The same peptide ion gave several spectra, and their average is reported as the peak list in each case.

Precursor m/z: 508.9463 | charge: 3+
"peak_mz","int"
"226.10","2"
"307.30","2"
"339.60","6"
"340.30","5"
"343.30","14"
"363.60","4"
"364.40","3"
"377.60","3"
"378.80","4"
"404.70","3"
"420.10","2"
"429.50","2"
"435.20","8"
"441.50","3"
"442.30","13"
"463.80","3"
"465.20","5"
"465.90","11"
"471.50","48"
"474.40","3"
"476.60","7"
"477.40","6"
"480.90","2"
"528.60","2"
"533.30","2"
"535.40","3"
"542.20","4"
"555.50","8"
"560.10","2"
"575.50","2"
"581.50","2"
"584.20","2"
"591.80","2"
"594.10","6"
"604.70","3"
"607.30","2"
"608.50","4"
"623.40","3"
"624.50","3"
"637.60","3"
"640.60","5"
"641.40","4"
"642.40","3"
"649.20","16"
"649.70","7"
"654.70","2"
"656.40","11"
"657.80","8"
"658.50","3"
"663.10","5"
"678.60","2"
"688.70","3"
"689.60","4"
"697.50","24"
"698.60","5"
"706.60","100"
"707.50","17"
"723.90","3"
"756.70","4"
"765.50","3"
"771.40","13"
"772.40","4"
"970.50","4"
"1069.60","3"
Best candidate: IPQHFMDTLVPVK
Match probability: 99%
Share of listed intensity explained: 60%
Bond coverage: 9 of 12
Organism: Schizosaccharomyces pombe
Stretches of unproven order: H4-F5, P11-K13
Marked peaks: 343.30 y(3) | 435.20 b(7)^2 | 442.30 y(4) | 471.50 y(12)^3 | 555.50 y(5) | 594.10 y(10)^2 | 623.40 b(5) | 649.20 y(11)-18^2 or y(11)-17^2 | 656.40 y(6) | 657.80 y(11)^2 | 697.50 y(12)-18^2 | 706.60 y(12)^2 | 771.40 y(7) | 772.40 y(7) 13C | 970.50 b(8)

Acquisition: Sample source (organism): Schizosaccharomyces pombe. The spectra were recorded with CID fragmentation. The fragment scans are low resolution (about ±0.5 m/z).